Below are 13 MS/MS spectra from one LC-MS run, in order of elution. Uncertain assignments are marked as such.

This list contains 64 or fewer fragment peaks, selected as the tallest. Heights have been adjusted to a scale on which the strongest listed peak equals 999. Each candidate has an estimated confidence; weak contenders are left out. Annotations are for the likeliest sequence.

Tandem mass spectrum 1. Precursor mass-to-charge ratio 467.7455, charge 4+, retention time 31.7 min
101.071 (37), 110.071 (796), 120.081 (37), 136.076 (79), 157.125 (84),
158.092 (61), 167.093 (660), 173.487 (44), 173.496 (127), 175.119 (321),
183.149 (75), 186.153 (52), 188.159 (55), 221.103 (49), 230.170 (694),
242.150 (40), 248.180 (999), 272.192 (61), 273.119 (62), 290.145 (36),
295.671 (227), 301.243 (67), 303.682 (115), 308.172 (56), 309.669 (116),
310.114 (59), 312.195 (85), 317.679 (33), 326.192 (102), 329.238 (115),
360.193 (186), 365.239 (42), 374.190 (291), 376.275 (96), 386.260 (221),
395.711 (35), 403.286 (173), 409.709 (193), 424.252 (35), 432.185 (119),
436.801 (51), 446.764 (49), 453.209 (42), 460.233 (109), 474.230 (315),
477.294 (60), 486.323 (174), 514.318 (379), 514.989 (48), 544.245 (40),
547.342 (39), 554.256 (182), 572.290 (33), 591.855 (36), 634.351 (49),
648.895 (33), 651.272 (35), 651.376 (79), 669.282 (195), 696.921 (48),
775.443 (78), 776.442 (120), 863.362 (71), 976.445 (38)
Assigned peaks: y1 +R at 175.119 | y2 +D at 290.145 | y3 +Y at 453.209 | y4 +T at 554.256 | y5 +D at 669.282 | y6 +H(+57.02) at 863.362 | y6 2+ at 432.185 | y7 +L at 976.445 | b1 +(+229.16)-V at 329.238 | b2 +G at 386.260 | b3 +Q at 514.318 | b4 +H at 651.376 | b4 2+ at 326.192 | b6 2+ +LQ at 446.764 | y1-NH3 at 158.092 | y2-NH3 at 273.119 | y5-H2O at 651.272 | y8-NH3 2+ at 544.245 | b4-NH3 at 634.351 | b4-NH3 2+ at 317.679 | a1 at 301.243 | a3 at 486.323 | Imm-Q at 101.071 | Imm-H at 110.071 | Imm-Y at 136.076 | whole tag at 230.170
Call: (+229.16)-VGQHLQLH(+57.02)DTYDR
Confidence in the match: 75%
Other contenders: n/a

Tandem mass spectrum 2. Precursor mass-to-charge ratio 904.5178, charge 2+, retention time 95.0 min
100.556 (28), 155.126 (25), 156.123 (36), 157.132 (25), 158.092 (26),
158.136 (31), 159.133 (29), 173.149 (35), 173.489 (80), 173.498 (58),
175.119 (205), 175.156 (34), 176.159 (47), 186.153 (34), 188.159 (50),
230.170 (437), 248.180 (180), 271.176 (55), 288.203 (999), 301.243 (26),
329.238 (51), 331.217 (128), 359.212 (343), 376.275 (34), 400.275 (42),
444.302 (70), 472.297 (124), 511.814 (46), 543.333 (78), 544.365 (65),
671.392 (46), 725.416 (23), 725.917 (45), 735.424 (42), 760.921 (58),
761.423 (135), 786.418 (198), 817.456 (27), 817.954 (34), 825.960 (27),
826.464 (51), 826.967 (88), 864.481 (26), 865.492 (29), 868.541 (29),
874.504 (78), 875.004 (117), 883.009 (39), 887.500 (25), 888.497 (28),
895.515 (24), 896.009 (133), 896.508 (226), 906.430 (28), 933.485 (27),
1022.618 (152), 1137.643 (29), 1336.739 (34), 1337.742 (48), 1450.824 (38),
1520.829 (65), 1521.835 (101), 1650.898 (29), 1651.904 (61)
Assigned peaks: none
Call: unidentified

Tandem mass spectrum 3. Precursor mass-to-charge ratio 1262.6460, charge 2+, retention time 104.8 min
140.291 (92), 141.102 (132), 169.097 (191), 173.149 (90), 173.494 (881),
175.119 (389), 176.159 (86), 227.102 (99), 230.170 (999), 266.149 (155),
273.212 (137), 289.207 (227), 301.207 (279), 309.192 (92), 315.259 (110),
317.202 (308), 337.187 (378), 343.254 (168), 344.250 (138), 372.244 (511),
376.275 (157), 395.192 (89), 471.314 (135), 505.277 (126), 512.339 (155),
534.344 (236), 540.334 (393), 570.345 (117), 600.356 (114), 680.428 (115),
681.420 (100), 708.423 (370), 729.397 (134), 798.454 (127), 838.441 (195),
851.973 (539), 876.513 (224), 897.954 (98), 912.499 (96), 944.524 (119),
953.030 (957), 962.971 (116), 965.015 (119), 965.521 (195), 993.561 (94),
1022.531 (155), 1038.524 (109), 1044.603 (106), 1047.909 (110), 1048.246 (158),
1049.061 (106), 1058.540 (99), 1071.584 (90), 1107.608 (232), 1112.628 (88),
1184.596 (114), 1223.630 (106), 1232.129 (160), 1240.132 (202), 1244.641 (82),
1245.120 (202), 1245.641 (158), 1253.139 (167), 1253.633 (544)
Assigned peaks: y1 +R at 175.119 | y7 at 838.441 | y9 +AE at 1038.524 | y15 2+ at 897.954 | b1 +(+229.16)-L at 343.254 | b2 +Q at 471.314 | b3 +E at 600.356 | b4 +E at 729.397 | b7 +TLQ at 1071.584 | a1 at 315.259 | prec-H2O 2+ at 1253.139 | prec-NH3 2+ at 1253.633 | whole tag at 230.170
Call: (+229.16)-LQEETLQREEAESTLQSFR selected as M+1
Confidence in the match: 85%
Other contenders: n/a
Modified residues: a TMT 6/10/11-plex tag on the N-terminus; Formula: C104[13C]4H176N29[15N]O39; Theoretical neutral mass: 2522.2816 Da; Bonds covered: 8 of 18; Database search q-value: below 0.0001

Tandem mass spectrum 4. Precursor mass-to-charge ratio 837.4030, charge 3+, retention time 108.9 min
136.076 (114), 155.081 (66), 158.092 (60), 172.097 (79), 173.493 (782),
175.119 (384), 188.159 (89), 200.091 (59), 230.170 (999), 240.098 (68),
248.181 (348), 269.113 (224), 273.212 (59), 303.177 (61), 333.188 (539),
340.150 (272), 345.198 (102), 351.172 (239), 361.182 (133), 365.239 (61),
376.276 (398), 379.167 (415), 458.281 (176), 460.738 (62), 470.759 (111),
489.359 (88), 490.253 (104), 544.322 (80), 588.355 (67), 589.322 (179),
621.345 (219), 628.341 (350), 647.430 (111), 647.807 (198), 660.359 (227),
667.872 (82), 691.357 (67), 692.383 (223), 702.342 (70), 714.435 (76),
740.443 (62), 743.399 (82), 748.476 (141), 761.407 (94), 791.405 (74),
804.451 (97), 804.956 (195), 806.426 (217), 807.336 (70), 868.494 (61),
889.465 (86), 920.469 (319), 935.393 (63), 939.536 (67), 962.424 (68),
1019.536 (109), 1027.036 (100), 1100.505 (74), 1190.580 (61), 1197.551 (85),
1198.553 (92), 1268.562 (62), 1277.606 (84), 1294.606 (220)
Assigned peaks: y1 +R at 175.119 | y2 +Q at 303.177 | y4 +LQ at 544.322 | y5 +M(+15.99) at 691.357 | b2 +(+229.16)-EM at 490.253 | b3 +V at 589.322 | b4 +A at 660.359 | b5 +T at 761.407 | b6 +Q at 889.465 | b9 +QEM at 1277.606 | y1-NH3 at 158.092 | y6-CH4SO at 740.443 | y8-CH4SO at 939.536 | b5-H2O at 743.399 | whole tag at 230.170
Call: (+229.16)-EMVATQQEMNDAQLM(+15.99)LQQR selected as M+1
Confidence in the match: 75%
Other contenders: (+229.16)-EMVATQQEMN(+0.98)DAQLM(+15.99)LQQR (confidence 15%); (+229.16)-EMVATQQEMNDAQ(+0.98)LM(+15.99)LQQR (confidence 10%)

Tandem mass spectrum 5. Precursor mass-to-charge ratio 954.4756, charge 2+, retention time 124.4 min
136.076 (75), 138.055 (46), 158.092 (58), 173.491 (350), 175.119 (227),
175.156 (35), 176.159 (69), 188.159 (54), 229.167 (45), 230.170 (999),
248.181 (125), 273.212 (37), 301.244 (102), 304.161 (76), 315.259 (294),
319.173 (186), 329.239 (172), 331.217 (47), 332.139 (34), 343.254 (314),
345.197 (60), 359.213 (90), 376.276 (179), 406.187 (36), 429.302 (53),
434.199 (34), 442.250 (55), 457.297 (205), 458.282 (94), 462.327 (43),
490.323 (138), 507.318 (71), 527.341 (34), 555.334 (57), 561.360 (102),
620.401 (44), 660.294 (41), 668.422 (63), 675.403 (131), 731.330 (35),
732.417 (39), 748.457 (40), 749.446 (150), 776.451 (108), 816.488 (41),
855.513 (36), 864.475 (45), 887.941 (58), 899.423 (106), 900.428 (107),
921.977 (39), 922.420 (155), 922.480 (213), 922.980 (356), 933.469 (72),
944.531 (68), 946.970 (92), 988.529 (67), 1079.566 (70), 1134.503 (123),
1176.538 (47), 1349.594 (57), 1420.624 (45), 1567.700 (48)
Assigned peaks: y1 +R at 175.119 | y3 +SG at 319.173 | y4 +D at 434.199 | y6 +PE at 660.294 | y7 +A at 731.330 | y9 +PA at 899.423 | b1 +(+229.16)-E at 359.213 | b4 +M(+15.99)LL at 732.417 | y1-NH3 at 158.092 | b2-CH4SO at 442.250 | b3-CH4SO at 555.334 | b4-CH4SO at 668.422 | b6-CH4SO at 944.531 | a1 at 331.217 | prec-CH4SO 2+ at 921.977 | whole tag at 230.170 | y9 M+1 at 900.428 | prec-CH4SO 2+ M+1 at 922.480 | prec-CH4SO 2+ M+2 at 922.980
Call: (+229.16)-EM(+15.99)LLFEPAAPEDSGR selected as M+1
Confidence in the match: 85%
Other contenders: n/a
Modified residues: a TMT 6/10/11-plex tag on the N-terminus and oxidation on M2; Formula: C80[13C]4H132N19[15N]O28S; Theoretical neutral mass: 1905.9345 Da; Bonds covered: 8 of 14; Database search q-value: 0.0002

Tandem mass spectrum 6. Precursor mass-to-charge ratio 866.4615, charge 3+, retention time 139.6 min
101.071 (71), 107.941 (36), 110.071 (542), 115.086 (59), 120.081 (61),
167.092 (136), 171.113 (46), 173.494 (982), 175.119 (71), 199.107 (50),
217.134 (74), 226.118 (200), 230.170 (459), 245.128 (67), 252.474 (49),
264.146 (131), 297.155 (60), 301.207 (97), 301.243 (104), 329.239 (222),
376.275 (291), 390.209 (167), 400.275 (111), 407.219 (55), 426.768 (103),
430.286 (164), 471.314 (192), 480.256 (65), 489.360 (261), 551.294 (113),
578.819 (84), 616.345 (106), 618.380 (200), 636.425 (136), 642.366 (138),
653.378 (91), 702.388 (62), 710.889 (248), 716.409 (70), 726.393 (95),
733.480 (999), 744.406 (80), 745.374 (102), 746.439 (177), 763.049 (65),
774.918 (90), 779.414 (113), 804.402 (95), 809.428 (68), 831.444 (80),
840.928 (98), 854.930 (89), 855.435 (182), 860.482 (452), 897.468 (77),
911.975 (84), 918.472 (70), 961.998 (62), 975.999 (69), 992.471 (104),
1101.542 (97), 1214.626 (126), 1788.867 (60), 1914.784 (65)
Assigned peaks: y1 +R at 175.119 | y4 +AAY at 480.256 | y5 +A at 551.294 | y6 +H(+57.02) at 745.374 | y9 +ENL at 1101.542 | y10 +L at 1214.626 | b1 +(+229.16)-A at 301.207 | b2 +V at 400.275 | b3 +A at 471.314 | b4 +F at 618.380 | b5 +Q at 746.439 | b6 +N at 860.482 | PQA internal at 297.155 | Imm-Q at 101.071 | Imm-H at 110.071 | Imm-F at 120.081 | whole tag at 230.170
Call: (+229.16)-AVAFQNPQAQVLENLH(+57.02)AAAYR
Confidence in the match: 75%
Other contenders: n/a

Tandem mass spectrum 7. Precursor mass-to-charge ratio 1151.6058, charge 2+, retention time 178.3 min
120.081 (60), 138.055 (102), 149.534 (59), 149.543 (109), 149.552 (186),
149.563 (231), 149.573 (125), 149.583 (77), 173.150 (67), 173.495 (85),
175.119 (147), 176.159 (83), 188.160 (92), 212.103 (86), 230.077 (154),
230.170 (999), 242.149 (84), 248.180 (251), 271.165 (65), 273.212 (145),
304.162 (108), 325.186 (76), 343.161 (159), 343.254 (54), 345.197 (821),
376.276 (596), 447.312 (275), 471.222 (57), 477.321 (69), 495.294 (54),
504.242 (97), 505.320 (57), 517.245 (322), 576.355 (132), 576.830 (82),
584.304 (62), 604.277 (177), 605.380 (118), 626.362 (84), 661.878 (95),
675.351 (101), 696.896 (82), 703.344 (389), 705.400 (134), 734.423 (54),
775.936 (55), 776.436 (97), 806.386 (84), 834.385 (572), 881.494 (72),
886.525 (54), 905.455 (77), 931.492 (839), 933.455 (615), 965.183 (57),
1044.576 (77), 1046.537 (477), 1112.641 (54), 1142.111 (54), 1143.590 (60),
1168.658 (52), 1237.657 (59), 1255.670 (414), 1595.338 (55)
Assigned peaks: y1 +K(+229.16) at 376.276 | y2 +A at 447.312 | y3 +E at 576.355 | y4 +E at 705.400 | y6 +PE at 931.492 | y7 +I at 1044.576 | y9 +PN at 1255.670 | b1 +(+229.16)-N(+0.98) at 345.197 | b3 +GD at 517.245 | b4 +S at 604.277 | b5 +V at 703.344 | b6 +M at 834.385 | b7 +V at 933.455 | b8 +L at 1046.537 | b9 +P at 1143.590 | y9-H2O at 1237.657 | a5 at 675.351 | a6 at 806.386 | a7 at 905.455 | PN internal at 212.103 | LPN internal at 325.186 | whole tag at 230.170
Call: (+229.16)-N(+0.98)GDSVMVLPNIPEEEAK(+229.16) selected as M+1
Confidence in the match: 90%
Other contenders: n/a
Modified residues: a TMT 6/10/11-plex tag on the N-terminus, deamidation on N1 and a TMT 6/10/11-plex tag on K17; Formula: C94[13C]8H167N21[15N]2O34S; Theoretical neutral mass: 2300.1976 Da; Bonds covered: 14 of 16

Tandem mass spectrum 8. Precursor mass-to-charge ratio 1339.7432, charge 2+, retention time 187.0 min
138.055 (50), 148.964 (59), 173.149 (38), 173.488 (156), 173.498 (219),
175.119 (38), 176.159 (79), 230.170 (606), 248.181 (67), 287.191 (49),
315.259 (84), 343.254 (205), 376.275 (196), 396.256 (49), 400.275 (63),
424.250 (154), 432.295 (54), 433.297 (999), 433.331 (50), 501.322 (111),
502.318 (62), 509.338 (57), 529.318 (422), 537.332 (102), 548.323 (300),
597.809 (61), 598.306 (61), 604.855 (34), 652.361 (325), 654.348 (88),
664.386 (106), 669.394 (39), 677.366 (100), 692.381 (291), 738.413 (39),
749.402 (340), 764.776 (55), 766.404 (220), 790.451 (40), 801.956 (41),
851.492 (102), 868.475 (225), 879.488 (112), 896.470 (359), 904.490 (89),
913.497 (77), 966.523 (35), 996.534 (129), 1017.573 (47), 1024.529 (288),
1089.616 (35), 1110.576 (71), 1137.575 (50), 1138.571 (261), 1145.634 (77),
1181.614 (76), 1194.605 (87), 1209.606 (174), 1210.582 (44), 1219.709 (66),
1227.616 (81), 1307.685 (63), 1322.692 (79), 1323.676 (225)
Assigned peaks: y1 +K(+229.16) at 376.275 | y2 +G at 433.297 | y3 +N(+0.98) at 548.323 | y4 +E at 677.366 | y5 +I at 790.451 | y6 +N at 904.490 | y7 +I at 1017.573 | y9 +GA at 1145.634 | b1 +(+229.16)-G at 287.191 | b2 +H at 424.250 | b3 +L at 537.332 | b4 +D at 652.361 | b5 +N at 766.404 | b6 +I at 879.488 | b7 +S at 966.523 | b9 +NN at 1194.605 | b10 +L at 1307.685 | b10 2+ at 654.348 | a2 at 396.256 | a3 at 509.338 | a5 at 738.413 | a6 at 851.492 | whole tag at 230.170
Call: (+229.16)-GHLDNISNNLLIGAINIEN(+0.98)GK(+229.16)
Confidence in the match: 99%
Other contenders: n/a
Modified residues: a TMT 6/10/11-plex tag on the N-terminus, deamidation on N19 and a TMT 6/10/11-plex tag on K21; Formula: C111[13C]8H198N30[15N]2O37; Theoretical neutral mass: 2677.4805 Da; Error: -3.2 ppm; Bonds covered: 17 of 20; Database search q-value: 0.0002

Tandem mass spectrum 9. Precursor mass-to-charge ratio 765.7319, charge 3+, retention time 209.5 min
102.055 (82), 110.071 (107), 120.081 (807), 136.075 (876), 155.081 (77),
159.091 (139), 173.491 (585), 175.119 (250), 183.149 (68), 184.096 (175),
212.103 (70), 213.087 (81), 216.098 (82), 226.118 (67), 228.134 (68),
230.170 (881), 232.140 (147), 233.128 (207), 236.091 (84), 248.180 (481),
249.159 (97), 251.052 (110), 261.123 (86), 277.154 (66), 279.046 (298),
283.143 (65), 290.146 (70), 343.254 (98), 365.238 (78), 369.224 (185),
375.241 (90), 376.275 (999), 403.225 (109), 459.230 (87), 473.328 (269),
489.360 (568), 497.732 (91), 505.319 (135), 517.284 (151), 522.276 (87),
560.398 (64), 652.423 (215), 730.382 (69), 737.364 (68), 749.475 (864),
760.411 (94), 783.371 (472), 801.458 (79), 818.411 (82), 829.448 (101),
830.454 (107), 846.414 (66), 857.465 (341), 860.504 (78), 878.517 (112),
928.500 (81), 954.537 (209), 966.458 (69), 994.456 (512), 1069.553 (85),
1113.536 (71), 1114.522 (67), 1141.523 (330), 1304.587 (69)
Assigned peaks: y1 +K(+229.16) at 376.275 | y2 +L at 489.360 | y3 +Y at 652.423 | y4 +P at 749.475 | y4 2+ at 375.241 | y5 +E at 878.517 | b2 +(+229.16)-YE at 522.276 | b5 +EDK(+100.02) at 994.456 | b5 2+ at 497.732 | b6 +F at 1141.523 | b7 +Y at 1304.587 | y5-H2O at 860.504 | a1 at 365.238 | a5 at 966.458 | a6 at 1113.536 | PY-CO internal at 233.128 | YL-CO internal at 249.159 | PY internal at 261.123 | YL internal at 277.154 | Imm-E at 102.055 | Imm-F at 120.081 | Imm-Y at 136.075 | whole tag at 230.170
Call: (+229.16)-YEEDK(+100.02)FYLEPYLK(+229.16)
Confidence in the match: 90%
Other contenders: n/a
Modified residues: a TMT 6/10/11-plex tag on the N-terminus, succinylation on K5 and a TMT 6/10/11-plex tag on K13; Formula: C104[13C]8H161N17[15N]2O32; Theoretical neutral mass: 2294.1764 Da; Error: -1.1 ppm; Bonds covered: 9 of 12; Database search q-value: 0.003

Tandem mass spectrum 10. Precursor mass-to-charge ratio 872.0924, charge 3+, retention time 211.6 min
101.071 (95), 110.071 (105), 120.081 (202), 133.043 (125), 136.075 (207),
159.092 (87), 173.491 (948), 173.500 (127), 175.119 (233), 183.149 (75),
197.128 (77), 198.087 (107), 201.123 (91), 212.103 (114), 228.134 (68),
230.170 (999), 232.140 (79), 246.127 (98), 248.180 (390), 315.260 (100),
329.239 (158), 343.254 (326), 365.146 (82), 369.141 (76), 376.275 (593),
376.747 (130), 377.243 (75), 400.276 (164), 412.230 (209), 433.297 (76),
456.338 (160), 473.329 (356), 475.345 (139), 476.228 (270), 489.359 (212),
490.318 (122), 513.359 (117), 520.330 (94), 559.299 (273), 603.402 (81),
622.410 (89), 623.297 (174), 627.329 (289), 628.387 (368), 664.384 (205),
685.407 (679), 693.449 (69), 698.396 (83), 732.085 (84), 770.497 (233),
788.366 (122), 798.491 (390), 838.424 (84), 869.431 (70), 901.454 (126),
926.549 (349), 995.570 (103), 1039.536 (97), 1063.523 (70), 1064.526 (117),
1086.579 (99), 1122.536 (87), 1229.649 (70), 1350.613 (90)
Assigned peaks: y1 +R at 175.119 | y2 +G at 232.140 | y4 +PM(+15.99) at 476.228 | y5 +F at 623.297 | b1 +(+229.16)-V at 329.239 | b2 +A at 400.276 | b3 +L at 513.359 | b4 +D at 628.387 | b5 +G at 685.407 | b6 +I at 798.491 | b7 +Q at 926.549 | b8 +C(+57.02) at 1086.579 | y4-CH4SO at 412.230 | y5-CH4SO at 559.299 | y7-CH4SO at 788.366 | y8-CH4SO at 901.454 | y13-CH4SO at 1350.613 | a6 at 770.497 | LGG internal at 228.134 | Imm-Q at 101.071 | Imm-F at 120.081 | Imm-C(cam) at 133.043 | Imm-Y at 136.075 | whole tag at 230.170
Call: (+229.16)-VALDGIQC(+57.02)LGGN(+0.98)GYINDFPM(+15.99)GR selected as M+1
Confidence in the match: 75%
Other contenders: (+229.16)-VALDGIQC(+57.02)LGGNGYIN(+0.98)DFPM(+15.99)GR selected as M+1 (confidence 15%)

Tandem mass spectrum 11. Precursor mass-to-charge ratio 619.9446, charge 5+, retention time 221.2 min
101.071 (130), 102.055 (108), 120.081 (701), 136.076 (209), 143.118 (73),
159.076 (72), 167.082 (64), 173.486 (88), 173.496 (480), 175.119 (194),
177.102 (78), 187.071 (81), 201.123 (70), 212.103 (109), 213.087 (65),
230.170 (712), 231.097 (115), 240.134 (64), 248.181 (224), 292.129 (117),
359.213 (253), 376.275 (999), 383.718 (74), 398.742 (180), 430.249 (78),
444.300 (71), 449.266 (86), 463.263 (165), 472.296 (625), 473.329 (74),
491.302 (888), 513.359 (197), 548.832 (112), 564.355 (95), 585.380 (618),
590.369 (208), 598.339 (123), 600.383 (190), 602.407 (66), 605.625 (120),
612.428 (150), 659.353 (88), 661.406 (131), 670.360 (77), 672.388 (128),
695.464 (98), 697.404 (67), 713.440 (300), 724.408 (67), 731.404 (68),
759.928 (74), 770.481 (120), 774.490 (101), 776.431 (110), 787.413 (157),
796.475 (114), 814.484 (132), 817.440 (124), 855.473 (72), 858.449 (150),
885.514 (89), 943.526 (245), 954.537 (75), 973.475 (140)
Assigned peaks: y1 +K(+229.16) at 376.275 | y2 +D at 491.302 | y3 +V at 590.369 | y4 +A at 661.406 | y5 +D at 776.431 | y9 2+ at 724.408 | y10 2+ +A at 759.928 | y11 2+ +D at 817.440 | b1 +(+229.16)-E at 359.213 | b2 +L at 472.296 | b3 +L at 585.380 | b4 +Q at 713.440 | b5 +T at 814.484 | b6 +E at 943.526 | b5-H2O at 796.475 | a2 at 444.300 | DA-CO internal at 159.076 | DA internal at 187.071 | LS internal at 201.123 | TE-H2O internal at 213.087 | TE internal at 231.097 | SGF internal at 292.129 | K(+229.16)DAD internal at 659.353 | DAQK(+229.16) internal at 672.388 | Imm-Q at 101.071 | Imm-E at 102.055 | Imm-F at 120.081 | whole tag at 230.170
Call: (+229.16)-ELLQTELSGFLDAQK(+229.16)DADAVDK(+229.16) selected as M+2
Confidence in the match: 99%
Other contenders: n/a
Modified residues: a TMT 6/10/11-plex tag on the N-terminus, a TMT 6/10/11-plex tag on K15 and a TMT 6/10/11-plex tag on K22; Formula: C128[13C]12H228N29[15N]3O45; Theoretical neutral mass: 3092.6850 Da; Bonds covered: 14 of 21; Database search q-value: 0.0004

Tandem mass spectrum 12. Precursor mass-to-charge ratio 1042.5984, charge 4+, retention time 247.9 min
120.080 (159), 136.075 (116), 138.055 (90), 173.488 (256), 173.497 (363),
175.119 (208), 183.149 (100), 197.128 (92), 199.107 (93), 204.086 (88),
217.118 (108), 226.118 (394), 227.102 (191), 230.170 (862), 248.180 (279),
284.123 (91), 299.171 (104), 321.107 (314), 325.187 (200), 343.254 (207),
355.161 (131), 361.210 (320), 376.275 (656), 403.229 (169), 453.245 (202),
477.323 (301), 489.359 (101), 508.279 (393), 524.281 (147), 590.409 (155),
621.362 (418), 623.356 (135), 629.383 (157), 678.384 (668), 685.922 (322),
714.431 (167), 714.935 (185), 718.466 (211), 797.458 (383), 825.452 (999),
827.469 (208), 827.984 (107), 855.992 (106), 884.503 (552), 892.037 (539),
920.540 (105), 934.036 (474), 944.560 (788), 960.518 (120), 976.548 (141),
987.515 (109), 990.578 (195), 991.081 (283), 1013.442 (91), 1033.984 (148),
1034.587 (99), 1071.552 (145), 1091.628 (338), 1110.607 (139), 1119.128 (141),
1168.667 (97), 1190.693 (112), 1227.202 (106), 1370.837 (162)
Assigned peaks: y1 +K(+229.16) at 376.275 | y2 +T at 477.323 | y3 +L at 590.409 | y5 +GA at 718.466 | y7 +PE at 944.560 | y8 +F at 1091.628 | y9 +V at 1190.693 | b1 +(+229.16)-I at 343.254 | b7 2+ at 629.383 | b8 +I at 1370.837 | b8 2+ at 685.922 | b9 2+ +G at 714.431 | b12 2+ +PEG at 855.992 | b13 2+ +G at 884.503 | b14 2+ +V at 934.036 | b15 2+ +L at 990.578 | b20 2+ at 1227.202 | b18-H2O 2+ at 1119.128 | b19-H2O 2+ at 1168.667 | GPE internal at 284.123 | VQA internal at 299.171 | VPQ internal at 325.187 | PEGA internal at 355.161 | PQVQ internal at 453.245 | PQVQA internal at 524.281 | Imm-F at 120.080 | whole tag at 230.170 | b9 2+ M+1 at 714.935 | b15 2+ M+1 at 991.081
Call: (+229.16)-IK(+229.16)QDSNLIGPEGGVLSSTVVPQVQAVFPEGALTK(+229.16) selected as M+1
Confidence in the match: 98%
Other contenders: n/a
Modified residues: a TMT 6/10/11-plex tag on the N-terminus, a TMT 6/10/11-plex tag on K2 and a TMT 6/10/11-plex tag on K34; Formula: C179[13C]12H316N43[15N]3O56; Theoretical neutral mass: 4165.3607 Da; Bonds covered: 16 of 33; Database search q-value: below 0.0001

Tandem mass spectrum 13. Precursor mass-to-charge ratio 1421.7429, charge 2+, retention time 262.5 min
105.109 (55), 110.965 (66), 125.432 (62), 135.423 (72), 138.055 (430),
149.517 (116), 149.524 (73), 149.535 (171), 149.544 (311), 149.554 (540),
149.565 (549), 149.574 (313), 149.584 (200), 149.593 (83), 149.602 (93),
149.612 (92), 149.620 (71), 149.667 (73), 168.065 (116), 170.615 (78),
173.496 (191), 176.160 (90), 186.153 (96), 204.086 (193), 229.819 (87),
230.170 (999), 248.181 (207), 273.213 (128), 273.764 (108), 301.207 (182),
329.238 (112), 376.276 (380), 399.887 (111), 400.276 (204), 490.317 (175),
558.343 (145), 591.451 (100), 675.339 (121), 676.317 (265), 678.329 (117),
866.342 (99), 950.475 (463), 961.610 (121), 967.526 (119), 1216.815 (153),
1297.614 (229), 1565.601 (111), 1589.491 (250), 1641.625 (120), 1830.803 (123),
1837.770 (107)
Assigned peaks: y1 +K(+229.16) at 376.276 | y2 +N at 490.317 | y6 at 967.526 | b1 +(+229.16)-A at 301.207 | b2 +V at 400.276 | b4 +TG at 558.343 | b7 +YND at 950.475 | a1 at 273.213 | whole tag at 230.170
Call: (+229.16)-AVTGYNDPETGNIISLFQAMNK(+229.16) selected as M+1
Confidence in the match: 85%
Other contenders: n/a
Modified residues: a TMT 6/10/11-plex tag on the N-terminus and a TMT 6/10/11-plex tag on K22; Formula: C120[13C]8H203N29[15N]2O39S; Theoretical neutral mass: 2840.4784 Da; Bonds covered: 7 of 21; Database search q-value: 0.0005

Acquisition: Sample: Sus scrofa domesticus. The sample: strain: Large White; material: myocardial tissue. Protease used: trypsin. Mass spectrometer: Orbitrap Fusion. Fragmentation method: HCD.